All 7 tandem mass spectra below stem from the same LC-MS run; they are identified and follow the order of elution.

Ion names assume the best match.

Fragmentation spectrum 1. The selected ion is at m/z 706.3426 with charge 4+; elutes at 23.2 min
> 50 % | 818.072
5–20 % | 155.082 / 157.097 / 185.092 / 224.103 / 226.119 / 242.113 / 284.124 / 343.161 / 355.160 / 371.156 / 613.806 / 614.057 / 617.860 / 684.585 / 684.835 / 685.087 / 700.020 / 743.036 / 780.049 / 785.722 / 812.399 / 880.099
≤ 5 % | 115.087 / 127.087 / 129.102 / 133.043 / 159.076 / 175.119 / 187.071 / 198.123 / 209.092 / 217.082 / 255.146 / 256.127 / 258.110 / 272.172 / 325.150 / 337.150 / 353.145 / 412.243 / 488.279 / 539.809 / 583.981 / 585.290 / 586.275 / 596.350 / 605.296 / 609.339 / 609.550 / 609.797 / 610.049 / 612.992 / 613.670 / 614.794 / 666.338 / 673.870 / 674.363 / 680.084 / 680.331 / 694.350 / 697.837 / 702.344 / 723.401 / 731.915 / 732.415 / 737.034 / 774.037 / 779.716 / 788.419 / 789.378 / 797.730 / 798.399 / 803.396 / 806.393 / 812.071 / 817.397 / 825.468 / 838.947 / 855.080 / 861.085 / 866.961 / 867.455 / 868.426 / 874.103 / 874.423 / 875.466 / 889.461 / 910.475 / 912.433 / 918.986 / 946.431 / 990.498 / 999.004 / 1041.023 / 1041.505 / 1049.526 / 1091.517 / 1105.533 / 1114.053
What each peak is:
m/z 127.087: int PG-CO
m/z 133.043: immonium C(cam)
m/z 155.082: int PG
m/z 157.097: a2
m/z 159.076: int GT
m/z 175.119: y1
m/z 185.092: b2
m/z 187.071: int GE
m/z 198.123: int PQ-CO
m/z 224.103: b3-H2O
m/z 226.119: int PQ
m/z 242.113: b3
m/z 255.146: y2-NH3
m/z 256.127: int TGP
m/z 258.110: int QE
m/z 272.172: y2
m/z 284.124: int PGE
m/z 337.150: int EPQ-H2O
m/z 343.161: a4
m/z 353.145: b4-H2O
m/z 355.160: int EPQ
m/z 371.156: b4
m/z 412.243: y11 3+
m/z 488.279: y13 3+
m/z 539.809: y10 2+
m/z 583.981: y16 3+
m/z 596.350: y6
m/z 612.992: y17 3+
m/z 617.860: y11 2+
m/z 666.338: y18 3+
m/z 673.870: y12-NH3 2+
m/z 684.585: y25 4+
m/z 684.835: y25 4+ iso1
m/z 685.087: y25 4+ iso2
m/z 700.020: y19 3+
m/z 723.401: y13-NH3 2+
m/z 731.915: y13 2+
m/z 732.415: y13 2+ iso1
m/z 743.036: y20 3+
m/z 785.722: y21 3+
m/z 818.072: y22 3+
m/z 861.085: y23 3+
m/z 866.961: y16-NH3 2+
m/z 867.455: y16-NH3 2+ iso1
m/z 875.466: y16 2+
m/z 880.099: y24 3+
m/z 910.475: y17-NH3 2+
m/z 918.986: y17 2+
m/z 990.498: y18-NH3 2+
m/z 999.004: y18 2+
m/z 1049.526: y19 2+
m/z 1105.533: y20-NH3 2+
m/z 1114.053: y20 2+
Peptide call: SPGEPQETC[Carbamidomethyl]SGTEVERPRQTGPGLPR 99%

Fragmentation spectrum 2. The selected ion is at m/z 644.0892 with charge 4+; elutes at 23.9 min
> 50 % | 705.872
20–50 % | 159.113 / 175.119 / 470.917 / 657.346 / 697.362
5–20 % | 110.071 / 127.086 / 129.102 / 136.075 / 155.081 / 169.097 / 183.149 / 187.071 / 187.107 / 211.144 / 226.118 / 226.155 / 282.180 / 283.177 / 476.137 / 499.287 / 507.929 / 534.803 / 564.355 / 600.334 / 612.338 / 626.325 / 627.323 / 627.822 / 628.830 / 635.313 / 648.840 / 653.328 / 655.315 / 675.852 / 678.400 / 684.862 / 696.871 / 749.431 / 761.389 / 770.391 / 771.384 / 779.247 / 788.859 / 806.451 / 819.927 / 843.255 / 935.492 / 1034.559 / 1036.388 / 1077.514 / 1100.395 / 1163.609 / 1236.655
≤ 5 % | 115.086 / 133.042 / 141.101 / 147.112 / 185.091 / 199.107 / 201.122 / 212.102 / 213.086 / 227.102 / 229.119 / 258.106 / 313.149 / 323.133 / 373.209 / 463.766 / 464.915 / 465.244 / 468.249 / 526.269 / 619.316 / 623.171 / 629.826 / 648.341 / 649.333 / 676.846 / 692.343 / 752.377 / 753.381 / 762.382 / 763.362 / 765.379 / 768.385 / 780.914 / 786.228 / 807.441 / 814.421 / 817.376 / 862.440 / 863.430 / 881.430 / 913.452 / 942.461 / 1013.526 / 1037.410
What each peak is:
m/z 127.086: a2
m/z 141.101: int PA-CO
m/z 155.081: b2
m/z 169.097: int PA
m/z 175.119: y1
m/z 185.091: int SP
m/z 187.071: int GE
m/z 199.107: int PT
m/z 201.122: int EV-CO
m/z 212.102: int PGG
m/z 226.155: int PK
m/z 227.102: int EP
m/z 229.119: int EV
m/z 258.106: int AGE
m/z 282.180: int PAL
m/z 283.177: b3
m/z 463.766: y8 2+
m/z 468.249: b11 2+
m/z 470.917: y14 3+
m/z 499.287: y9 2+
m/z 534.803: y10 2+
m/z 564.355: b6
m/z 600.334: y11 2+
m/z 628.830: y12 2+
m/z 648.341: y13-H2O 2+
m/z 648.840: y13-NH3 2+
m/z 657.346: y13 2+
m/z 678.400: b8
m/z 696.871: y14-H2O 2+
m/z 697.362: y14-NH3 2+
m/z 705.872: y14 2+
m/z 749.431: b9
m/z 753.381: b17 2+
m/z 761.389: y15-H2O 2+
m/z 770.391: y15 2+
m/z 806.451: b10
m/z 819.927: y16 2+
m/z 935.492: b11
m/z 1034.559: b12
m/z 1163.609: b13
Peptide call: GPKPALGGAGEVEPGGMAASPTGRPRR 99%

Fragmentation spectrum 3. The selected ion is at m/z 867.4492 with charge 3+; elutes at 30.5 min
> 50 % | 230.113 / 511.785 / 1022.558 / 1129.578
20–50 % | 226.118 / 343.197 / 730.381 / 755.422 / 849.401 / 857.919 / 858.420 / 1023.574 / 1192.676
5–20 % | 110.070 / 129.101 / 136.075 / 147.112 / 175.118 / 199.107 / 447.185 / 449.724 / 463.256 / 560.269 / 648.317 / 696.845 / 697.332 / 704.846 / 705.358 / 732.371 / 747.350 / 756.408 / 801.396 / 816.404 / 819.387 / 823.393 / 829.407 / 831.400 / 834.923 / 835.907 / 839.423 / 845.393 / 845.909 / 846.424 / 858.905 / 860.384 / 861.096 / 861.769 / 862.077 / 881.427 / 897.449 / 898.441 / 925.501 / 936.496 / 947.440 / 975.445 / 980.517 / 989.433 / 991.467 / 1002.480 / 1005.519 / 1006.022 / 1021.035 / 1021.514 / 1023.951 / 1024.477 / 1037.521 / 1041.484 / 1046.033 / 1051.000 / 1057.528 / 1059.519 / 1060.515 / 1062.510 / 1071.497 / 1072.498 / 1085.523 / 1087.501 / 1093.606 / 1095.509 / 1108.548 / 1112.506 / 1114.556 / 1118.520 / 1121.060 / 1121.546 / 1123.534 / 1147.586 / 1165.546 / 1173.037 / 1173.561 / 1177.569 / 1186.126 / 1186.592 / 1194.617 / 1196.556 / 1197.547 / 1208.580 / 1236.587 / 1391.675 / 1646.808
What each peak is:
m/z 129.101: y1-H2O
m/z 147.112: y1
m/z 230.113: b2
m/z 343.197: b3
m/z 463.256: y9 2+
m/z 511.785: y10 2+
m/z 705.358: y14-H2O 2+
m/z 801.396: y16 2+
m/z 829.407: b17-H2O 2+
m/z 861.769: precursor-NH3 3+
m/z 925.501: y9
m/z 1005.519: y10-NH3
m/z 1022.558: y10
m/z 1037.521: y21 2+
m/z 1121.060: y23-NH3 2+
m/z 1129.578: y23 2+
m/z 1186.126: y24 2+
Peptide call: TQLPSSSGKISSGNSFPPQQAGSPLK 90%

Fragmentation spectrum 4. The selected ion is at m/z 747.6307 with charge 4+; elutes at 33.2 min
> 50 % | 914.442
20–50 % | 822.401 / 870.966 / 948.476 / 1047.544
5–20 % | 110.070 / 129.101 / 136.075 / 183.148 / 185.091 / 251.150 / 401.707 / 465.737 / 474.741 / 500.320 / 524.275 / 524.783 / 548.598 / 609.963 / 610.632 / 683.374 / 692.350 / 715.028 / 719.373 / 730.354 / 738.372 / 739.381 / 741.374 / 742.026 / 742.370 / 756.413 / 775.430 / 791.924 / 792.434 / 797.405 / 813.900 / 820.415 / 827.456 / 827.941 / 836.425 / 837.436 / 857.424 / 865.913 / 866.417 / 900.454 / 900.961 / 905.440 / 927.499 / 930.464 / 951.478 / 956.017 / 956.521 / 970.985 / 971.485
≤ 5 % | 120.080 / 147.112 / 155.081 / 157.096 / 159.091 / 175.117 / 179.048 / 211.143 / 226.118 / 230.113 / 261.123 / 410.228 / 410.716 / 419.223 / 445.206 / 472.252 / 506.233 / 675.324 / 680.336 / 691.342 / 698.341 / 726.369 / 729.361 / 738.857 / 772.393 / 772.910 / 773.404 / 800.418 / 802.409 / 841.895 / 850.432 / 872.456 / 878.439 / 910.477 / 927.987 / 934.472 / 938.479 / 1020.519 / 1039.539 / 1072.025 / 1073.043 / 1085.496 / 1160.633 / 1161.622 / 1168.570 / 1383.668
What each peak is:
m/z 110.070: immonium H
m/z 129.101: y1-H2O
m/z 136.075: immonium Y
m/z 147.112: y1
m/z 157.096: int PS-CO
m/z 183.148: int PI-CO
m/z 185.091: int PS
m/z 211.143: int PI
m/z 230.113: int TQ
m/z 251.150: b2
m/z 261.123: int PY
m/z 401.707: b7-H2O 2+
m/z 410.716: b7 2+
m/z 445.206: int PSPY
m/z 465.737: b8-H2O 2+
m/z 474.741: b8 2+
m/z 500.320: y4
m/z 524.275: b9 2+
m/z 548.598: y14 3+
m/z 609.963: y16 3+
m/z 692.350: y12 2+
m/z 719.373: b6
m/z 775.430: y7
m/z 802.409: b7-H2O
m/z 813.900: y14-NH3 2+
m/z 820.415: b7
m/z 822.401: y14 2+
m/z 837.436: b15-H2O 2+
m/z 865.913: y15 2+
m/z 866.417: y15 2+ iso1
m/z 905.440: y16-H2O 2+
m/z 910.477: b16 2+
m/z 914.442: y16 2+
m/z 930.464: b8-H2O
m/z 938.479: y8
m/z 948.476: b8
m/z 970.985: y17 2+
m/z 971.485: y17 2+ iso1
m/z 1020.519: y18 2+
m/z 1039.539: y9
m/z 1047.544: b9
m/z 1160.633: b10
m/z 1168.570: y10
m/z 1383.668: y12
Peptide call: LHPIEETQVIPSPYSQETYSSTPKQK 99%

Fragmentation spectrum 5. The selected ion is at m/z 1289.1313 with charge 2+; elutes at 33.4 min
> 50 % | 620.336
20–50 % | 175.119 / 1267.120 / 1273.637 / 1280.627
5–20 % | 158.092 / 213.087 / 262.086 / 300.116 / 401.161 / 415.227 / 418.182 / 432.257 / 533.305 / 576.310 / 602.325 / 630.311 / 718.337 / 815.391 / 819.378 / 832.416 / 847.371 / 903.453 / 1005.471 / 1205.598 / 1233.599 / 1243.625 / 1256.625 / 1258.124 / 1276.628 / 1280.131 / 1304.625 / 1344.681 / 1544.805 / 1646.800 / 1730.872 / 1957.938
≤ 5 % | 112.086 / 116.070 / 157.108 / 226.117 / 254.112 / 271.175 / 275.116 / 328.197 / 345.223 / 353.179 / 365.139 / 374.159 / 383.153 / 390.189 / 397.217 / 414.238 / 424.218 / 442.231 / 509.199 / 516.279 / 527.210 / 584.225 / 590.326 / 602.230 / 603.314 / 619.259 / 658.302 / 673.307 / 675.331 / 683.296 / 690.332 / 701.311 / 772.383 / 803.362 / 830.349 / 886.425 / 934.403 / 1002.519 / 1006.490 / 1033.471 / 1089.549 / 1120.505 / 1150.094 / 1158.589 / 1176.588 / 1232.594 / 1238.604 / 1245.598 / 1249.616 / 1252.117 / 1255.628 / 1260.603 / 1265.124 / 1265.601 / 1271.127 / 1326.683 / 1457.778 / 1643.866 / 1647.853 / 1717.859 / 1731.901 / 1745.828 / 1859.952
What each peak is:
m/z 112.086: immonium R-NH3
m/z 157.108: y1-H2O
m/z 158.092: y1-NH3
m/z 175.119: y1
m/z 213.087: int PD
m/z 262.086: b2
m/z 271.175: y2-NH3
m/z 300.116: int PDS
m/z 328.197: y3-NH3
m/z 345.223: y3
m/z 374.159: int C[Carbamidomethyl]RG
m/z 390.189: a3
m/z 401.161: b3-NH3
m/z 414.238: y4-H2O
m/z 415.227: y4-NH3
m/z 418.182: b3
m/z 432.257: y4
m/z 442.231: int PSSVA
m/z 516.279: y5-NH3
m/z 533.305: y5
m/z 602.230: b6-NH3
m/z 602.325: y6-H2O
m/z 603.314: y6-NH3
m/z 619.259: b6
m/z 620.336: y6
m/z 690.332: a7
m/z 701.311: b7-NH3
m/z 718.337: b7
m/z 815.391: y8-NH3
m/z 819.378: a8
m/z 830.349: b8-NH3
m/z 832.416: y8
m/z 847.371: b8
m/z 886.425: y9-NH3
m/z 903.453: y9
m/z 934.403: b9
m/z 1002.519: y10
m/z 1005.471: a10
m/z 1033.471: b10
m/z 1089.549: y11
m/z 1120.505: b11
m/z 1150.094: y24-NH3 2+
m/z 1158.589: y24 2+
m/z 1176.588: y12
m/z 1205.598: a12
m/z 1233.599: b12
m/z 1238.604: y25 2+
m/z 1255.628: y13-H2O
m/z 1256.625: y13-NH3
m/z 1273.637: y13
m/z 1276.628: a13
m/z 1280.131: precursor-H2O 2+
m/z 1280.627: precursor-NH3 2+
m/z 1304.625: b13
m/z 1326.683: y14-H2O
m/z 1344.681: y14
m/z 1457.778: y15
m/z 1544.805: y16
m/z 1643.866: y17
m/z 1717.859: a18
m/z 1730.872: y18
m/z 1745.828: b18
m/z 1859.952: y19
m/z 1957.938: b20
Peptide call: TC[Carbamidomethyl]RGGSVESVSLAPSSVAPDSTSGLR 99%

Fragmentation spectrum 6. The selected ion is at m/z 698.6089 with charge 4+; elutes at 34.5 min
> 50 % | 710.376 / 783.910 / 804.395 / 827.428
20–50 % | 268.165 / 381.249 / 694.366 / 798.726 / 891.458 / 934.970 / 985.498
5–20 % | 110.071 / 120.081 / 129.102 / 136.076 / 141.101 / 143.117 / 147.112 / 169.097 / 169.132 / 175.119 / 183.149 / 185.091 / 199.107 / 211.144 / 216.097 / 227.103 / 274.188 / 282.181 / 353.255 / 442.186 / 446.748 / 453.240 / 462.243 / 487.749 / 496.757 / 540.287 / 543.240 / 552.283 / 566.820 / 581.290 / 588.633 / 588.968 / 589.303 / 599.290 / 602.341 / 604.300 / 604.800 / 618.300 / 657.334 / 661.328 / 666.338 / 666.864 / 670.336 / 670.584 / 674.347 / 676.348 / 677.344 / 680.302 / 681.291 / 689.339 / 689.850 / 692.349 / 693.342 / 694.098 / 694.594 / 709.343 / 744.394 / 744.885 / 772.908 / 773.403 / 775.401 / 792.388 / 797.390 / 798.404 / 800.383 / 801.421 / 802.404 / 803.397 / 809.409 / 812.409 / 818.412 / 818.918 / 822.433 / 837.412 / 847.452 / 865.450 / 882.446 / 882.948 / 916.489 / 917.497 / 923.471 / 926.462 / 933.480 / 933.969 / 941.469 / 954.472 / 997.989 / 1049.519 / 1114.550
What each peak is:
m/z 110.071: immonium H
m/z 120.081: immonium F
m/z 141.101: int PA-CO
m/z 169.097: int PA
m/z 175.119: y1
m/z 183.149: a2
m/z 185.091: int PS
m/z 211.144: b2
m/z 216.097: int SQ
m/z 268.165: int PAV
m/z 282.181: b3
m/z 353.255: a4
m/z 381.249: b4
m/z 540.287: y6
m/z 543.240: int PSEQT
m/z 566.820: y11 2+
m/z 581.290: int PAVPSE
m/z 602.341: y12 2+
m/z 657.334: y19 3+
m/z 666.864: y13 2+
m/z 670.336: y26 4+
m/z 670.584: y26 4+ iso1
m/z 694.098: precursor-H2O 4+
m/z 694.366: b7
m/z 710.376: y14 2+
m/z 775.401: y15-NH3 2+
m/z 783.910: y15 2+
m/z 804.395: y23 3+
m/z 818.412: y16-H2O 2+
m/z 818.918: y16-NH3 2+
m/z 822.433: b8
m/z 827.428: y16 2+
m/z 837.412: y24 3+
m/z 882.446: y17-H2O 2+
m/z 882.948: y17-NH3 2+
m/z 891.458: y17 2+
m/z 923.471: b9
m/z 926.462: y18-NH3 2+
m/z 934.970: y18 2+
m/z 985.498: y19 2+
m/z 1049.519: y20 2+
Peptide call: IPAVPSEQTSQSFSEASHRVLPGGGPR 99%

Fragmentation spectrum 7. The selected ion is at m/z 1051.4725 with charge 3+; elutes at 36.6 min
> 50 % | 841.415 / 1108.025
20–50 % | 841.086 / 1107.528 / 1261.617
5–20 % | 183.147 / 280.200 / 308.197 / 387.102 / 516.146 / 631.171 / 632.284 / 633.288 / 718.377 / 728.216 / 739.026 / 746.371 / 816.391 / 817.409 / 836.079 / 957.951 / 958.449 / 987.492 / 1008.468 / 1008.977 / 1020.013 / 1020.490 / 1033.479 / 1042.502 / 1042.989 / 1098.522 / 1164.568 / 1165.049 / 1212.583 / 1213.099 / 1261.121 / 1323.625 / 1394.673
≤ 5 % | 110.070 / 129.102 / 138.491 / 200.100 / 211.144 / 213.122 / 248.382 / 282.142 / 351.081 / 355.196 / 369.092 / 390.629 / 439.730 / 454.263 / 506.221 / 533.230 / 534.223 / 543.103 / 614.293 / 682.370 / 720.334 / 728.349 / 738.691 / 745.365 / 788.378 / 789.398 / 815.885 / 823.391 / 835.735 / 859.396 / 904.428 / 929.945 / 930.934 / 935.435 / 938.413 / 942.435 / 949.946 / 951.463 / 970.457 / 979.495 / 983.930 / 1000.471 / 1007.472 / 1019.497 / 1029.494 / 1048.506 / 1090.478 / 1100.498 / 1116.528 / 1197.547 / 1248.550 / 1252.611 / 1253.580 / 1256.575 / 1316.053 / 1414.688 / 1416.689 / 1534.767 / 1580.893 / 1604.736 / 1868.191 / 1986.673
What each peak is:
m/z 110.070: immonium H
m/z 129.102: y1-H2O
m/z 957.951: y15 2+
m/z 958.449: y15 2+ iso1
m/z 1008.468: y16 2+
m/z 1008.977: y16 2+ iso1
m/z 1098.522: y8-H2O
m/z 1107.528: y18 2+
m/z 1108.025: y18 2+ iso1
m/z 1116.528: y8
m/z 1212.583: y20 2+
m/z 1252.611: y21-NH3 2+
m/z 1253.580: y9
m/z 1261.121: y21 2+
m/z 1261.617: y21 2+ iso1
m/z 1604.736: b15-H2O
Peptide call: EEEEDPPLPTTPTSVNYHFTRQC[Carbamidomethyl]NYK 90%

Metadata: Acquired with HCD fragmentation. These are synthetic peptides, not a digest.